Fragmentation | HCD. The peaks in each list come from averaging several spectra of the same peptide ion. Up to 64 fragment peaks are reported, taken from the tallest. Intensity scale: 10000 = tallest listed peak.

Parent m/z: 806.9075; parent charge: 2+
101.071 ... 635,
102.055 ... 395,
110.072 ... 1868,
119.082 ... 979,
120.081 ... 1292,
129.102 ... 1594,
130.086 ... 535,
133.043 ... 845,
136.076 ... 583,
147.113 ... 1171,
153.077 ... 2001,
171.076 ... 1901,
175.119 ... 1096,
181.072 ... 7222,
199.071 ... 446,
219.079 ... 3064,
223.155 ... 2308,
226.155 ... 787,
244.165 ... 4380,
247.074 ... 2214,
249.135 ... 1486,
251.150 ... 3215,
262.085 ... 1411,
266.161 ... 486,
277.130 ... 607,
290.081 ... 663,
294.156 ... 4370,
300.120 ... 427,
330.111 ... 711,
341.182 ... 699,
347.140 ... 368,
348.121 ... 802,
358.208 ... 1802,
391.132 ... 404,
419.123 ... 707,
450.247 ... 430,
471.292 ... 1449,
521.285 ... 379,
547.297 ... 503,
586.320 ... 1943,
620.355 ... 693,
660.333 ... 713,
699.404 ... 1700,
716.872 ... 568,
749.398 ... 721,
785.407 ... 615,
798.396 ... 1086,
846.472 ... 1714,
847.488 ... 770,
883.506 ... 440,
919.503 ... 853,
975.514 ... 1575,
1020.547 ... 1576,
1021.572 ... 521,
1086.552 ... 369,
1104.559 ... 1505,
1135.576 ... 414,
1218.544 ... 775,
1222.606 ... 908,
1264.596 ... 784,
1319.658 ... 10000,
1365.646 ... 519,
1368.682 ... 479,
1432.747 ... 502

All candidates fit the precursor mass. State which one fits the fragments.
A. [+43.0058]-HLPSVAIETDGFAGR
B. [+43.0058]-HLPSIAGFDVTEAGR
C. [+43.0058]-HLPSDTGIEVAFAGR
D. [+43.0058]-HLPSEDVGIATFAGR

The answer is C.

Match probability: 0.99
Peak annotations:
102.055,Imm-E
110.072,Imm-H
120.081,Imm-F
153.077,a1
175.119,y1
181.072,b1
266.161,a2
294.156,b2
300.120,internal PSD
450.247,y4
521.285,y5
620.355,y6
660.333,y13++
716.872,y14++
749.398,y7
798.396,precursor-NH3++
919.503,y9
1020.547,y10
1135.576,y11
1222.606,y12
1319.658,y13
1432.747,y14